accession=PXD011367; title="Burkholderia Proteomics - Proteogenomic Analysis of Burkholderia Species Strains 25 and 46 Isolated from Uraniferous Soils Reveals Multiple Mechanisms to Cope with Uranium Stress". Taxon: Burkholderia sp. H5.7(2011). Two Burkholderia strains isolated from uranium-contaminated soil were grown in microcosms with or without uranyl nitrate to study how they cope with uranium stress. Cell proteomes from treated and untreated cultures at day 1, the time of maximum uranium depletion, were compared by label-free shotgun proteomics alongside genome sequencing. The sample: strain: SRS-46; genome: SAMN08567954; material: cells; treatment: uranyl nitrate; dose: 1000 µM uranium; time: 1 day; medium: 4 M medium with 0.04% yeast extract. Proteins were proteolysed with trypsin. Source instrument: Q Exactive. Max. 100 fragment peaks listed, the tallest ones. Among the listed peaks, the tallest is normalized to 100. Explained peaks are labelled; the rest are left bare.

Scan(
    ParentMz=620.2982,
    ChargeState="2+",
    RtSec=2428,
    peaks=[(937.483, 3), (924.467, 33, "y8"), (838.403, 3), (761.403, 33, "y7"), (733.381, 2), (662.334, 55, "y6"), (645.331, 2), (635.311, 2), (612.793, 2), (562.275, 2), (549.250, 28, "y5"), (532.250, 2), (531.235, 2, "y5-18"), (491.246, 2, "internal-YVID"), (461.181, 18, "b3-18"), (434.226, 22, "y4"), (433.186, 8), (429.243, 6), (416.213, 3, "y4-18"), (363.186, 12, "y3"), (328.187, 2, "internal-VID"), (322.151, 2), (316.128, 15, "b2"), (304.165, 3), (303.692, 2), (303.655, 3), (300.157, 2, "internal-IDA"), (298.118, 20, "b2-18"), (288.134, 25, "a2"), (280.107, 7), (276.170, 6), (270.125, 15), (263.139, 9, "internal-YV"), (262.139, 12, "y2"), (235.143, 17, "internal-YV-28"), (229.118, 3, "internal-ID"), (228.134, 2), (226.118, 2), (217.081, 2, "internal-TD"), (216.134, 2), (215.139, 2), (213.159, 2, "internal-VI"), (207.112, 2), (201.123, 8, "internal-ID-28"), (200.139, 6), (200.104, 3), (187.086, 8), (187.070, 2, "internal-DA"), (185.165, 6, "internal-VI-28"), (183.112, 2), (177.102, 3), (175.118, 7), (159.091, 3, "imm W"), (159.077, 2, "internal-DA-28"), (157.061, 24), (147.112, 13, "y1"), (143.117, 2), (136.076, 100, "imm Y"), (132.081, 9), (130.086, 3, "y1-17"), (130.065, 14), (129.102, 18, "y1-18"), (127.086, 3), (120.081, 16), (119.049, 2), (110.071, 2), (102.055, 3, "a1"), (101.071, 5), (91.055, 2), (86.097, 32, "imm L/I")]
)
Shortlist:
1. EWYVIDATDK: very strong
Modifications: none
Chemical formula: C57H82N12O19
Calculated mass: 1238.5819 Da
Mass error: -0.1 ppm
Explained intensity: 73%
Cleavages seen: 8 of 9
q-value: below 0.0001